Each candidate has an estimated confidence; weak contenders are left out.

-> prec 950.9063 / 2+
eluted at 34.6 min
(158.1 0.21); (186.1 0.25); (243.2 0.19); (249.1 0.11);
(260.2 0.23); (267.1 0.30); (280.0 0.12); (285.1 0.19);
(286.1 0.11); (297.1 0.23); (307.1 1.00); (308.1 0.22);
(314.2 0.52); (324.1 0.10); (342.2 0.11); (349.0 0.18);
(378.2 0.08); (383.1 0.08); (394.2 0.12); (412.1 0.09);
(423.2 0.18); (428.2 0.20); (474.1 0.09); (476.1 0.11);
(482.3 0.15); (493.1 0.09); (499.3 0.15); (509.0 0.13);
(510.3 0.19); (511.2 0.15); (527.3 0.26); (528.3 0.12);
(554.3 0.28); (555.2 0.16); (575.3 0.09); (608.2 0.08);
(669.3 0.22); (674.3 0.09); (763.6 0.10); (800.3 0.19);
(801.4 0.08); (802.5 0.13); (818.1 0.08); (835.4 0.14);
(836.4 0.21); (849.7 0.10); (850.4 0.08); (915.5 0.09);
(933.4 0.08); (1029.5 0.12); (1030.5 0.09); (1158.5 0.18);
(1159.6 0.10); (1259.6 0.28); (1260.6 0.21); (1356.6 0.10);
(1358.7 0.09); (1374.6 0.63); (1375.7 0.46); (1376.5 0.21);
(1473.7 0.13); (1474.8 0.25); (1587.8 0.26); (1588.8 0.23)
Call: NAQNVDTENDMDMYLK
Conf.: high, 99%
Modifications: none | Molecular formula: C77H121N21O31S2 | Error: +0.1 ppm | Bond coverage: 13 of 15 | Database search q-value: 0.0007 | Protein match: Uncharacterized protein (Ccel_0254, B8I561) | Position in protein: 305-320 | Organism: Ruminiclostridium cellulolyticum | Neutral mass: 1899.798 Da
Matched peaks:
m/z 158.1: a2
m/z 186.1: b2
m/z 243.2: y2-NH3
m/z 260.2: y2
m/z 297.1: b3-NH3
m/z 314.2: b3
m/z 423.2: y3
m/z 428.2: b4
m/z 499.3: a5
m/z 510.3: b5-NH3
m/z 527.3: b5
m/z 528.3: b5 13C
m/z 554.3: y4
m/z 669.3: y5
m/z 800.3: y6
m/z 801.4: y6 13C
m/z 915.5: y7
m/z 1029.5: y8
m/z 1030.5: y8 13C
m/z 1158.5: y9
m/z 1159.6: y9 13C
m/z 1259.6: y10
m/z 1260.6: y10 13C
m/z 1374.6: y11
m/z 1375.7: y11 13C
m/z 1473.7: y12
m/z 1587.8: y13
m/z 1588.8: y13 13C

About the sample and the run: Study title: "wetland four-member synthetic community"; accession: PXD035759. Sample details: organism: Ruminiclostridium cellulolyticum + Desulfovibrio vulgaris + Methanospirillum hungatei + Methanosaeta concilii; strain: H10 + Hildenborough + JF-1 + GP6; material: cells (quad-culture cell pellet); medium: modified VM medium with 10 g/L cellulose. Enzyme: trypsin. Fragmentation: HCD; instrument: LTQ Orbitrap Elite. Fragment masses are of low resolution, good to about 0.5 m/z.